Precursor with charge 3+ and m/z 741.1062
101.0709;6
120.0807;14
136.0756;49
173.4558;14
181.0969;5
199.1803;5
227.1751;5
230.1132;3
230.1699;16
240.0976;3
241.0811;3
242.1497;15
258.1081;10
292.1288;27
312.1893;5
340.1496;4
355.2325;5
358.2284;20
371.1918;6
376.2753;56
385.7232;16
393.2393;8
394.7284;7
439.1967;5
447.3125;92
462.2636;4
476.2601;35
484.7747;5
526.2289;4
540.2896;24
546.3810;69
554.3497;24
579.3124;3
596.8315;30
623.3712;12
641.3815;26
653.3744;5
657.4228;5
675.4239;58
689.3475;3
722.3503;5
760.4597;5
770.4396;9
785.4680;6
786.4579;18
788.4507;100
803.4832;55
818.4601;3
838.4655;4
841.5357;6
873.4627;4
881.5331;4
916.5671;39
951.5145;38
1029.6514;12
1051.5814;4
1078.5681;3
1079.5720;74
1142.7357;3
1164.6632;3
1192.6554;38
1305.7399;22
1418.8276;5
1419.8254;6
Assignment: [+229.1629]-QPVSFYQLLLQEVAK[+229.1629] (0.99)
Monoisotopic mass: 2220.2924 Da
Precursor error: +2.0 ppm
Explained intensity: 84%
Bonds covered: 13 of 14
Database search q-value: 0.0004
Protein's organism: Homo sapiens
Measured neutral mass: 2220.297 Da
Stretches of unproven order: P2-V3
Interpreted peaks: immonium Q 101.0709 | immonium F 120.0807 | immonium Y 136.0756 | internal LL-CO 199.1803 | internal LL 227.1751 | internal QE-CO 230.1132 | cleaved tag 230.1699 | internal QE-H2O 240.0976 | internal QL 242.1497 | internal QE 258.1081 | internal YQ 292.1288 | internal QLL 355.2325 | b1 358.2284 | internal LQE 371.1918 | y1 376.2753 | y5-H2O²⁺ 393.2393 | internal FYQ 439.1967 | y2 447.3125 | internal SFYQ 526.2289 | y3 546.3810 | b3 554.3497 | b4-H2O 623.3712 | b4 641.3815 | y4 675.4239 | internal PVSFYQ 722.3503 | a5 760.4597 | b5-H2O 770.4396 | y5-H2O 785.4680 | y5-NH3 786.4579 | b5 788.4507 | y5 803.4832 | y6 916.5671 | b6 951.5145 | y7 1029.6514 | a7 1051.5814 | b7 1079.5720 | y8 1142.7357 | a8 1164.6632 | b8 1192.6554 | b9 1305.7399 | b10 1418.8276 | b10 iso1 1419.8254

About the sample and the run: The biological source of the sample is Homo sapiens. Sample conditions: material: sperm from semen; clinical group: normal. The protease used was trypsin. Setup: Orbitrap Fusion, HCD.